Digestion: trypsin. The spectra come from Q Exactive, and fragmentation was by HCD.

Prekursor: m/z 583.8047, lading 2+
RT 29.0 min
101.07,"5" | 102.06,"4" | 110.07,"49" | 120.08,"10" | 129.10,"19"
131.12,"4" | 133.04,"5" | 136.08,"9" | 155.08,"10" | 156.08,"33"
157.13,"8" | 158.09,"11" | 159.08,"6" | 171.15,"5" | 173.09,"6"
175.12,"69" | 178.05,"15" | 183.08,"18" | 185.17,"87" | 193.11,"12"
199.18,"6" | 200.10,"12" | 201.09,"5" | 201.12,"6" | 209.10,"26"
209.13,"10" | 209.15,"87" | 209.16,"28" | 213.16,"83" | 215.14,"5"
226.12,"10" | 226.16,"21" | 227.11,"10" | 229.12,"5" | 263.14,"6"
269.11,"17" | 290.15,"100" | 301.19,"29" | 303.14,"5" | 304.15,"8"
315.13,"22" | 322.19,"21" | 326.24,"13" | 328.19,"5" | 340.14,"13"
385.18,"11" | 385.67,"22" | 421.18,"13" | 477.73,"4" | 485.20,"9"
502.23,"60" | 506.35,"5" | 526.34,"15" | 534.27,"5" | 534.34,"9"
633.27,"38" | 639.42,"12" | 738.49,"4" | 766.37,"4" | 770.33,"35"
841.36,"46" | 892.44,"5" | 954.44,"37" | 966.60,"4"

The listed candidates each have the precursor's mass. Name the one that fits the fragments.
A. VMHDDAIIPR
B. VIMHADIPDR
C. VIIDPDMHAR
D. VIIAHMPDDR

D, peptide VIIAHMPDDR.

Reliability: firm
Assignments: y1 = 175.12, y2 = 290.15, y4 = 502.23, y5 = 633.27, y6 = 770.33, y6 2+ = 385.67, y7 = 841.36, y7 2+ = 421.18, y8 = 954.44, y8 2+ = 477.73, y9 2+ = 534.27, b2 = 213.16, b3 = 326.24, b5 = 534.34, y1-NH3 = 158.09, y4-NH3 = 485.20, a2 = 185.17, a5 = 506.35, internal AH = 209.10, internal HM = 269.11, internal IAH = 322.19, internal AHM = 340.14, immonium H = 110.07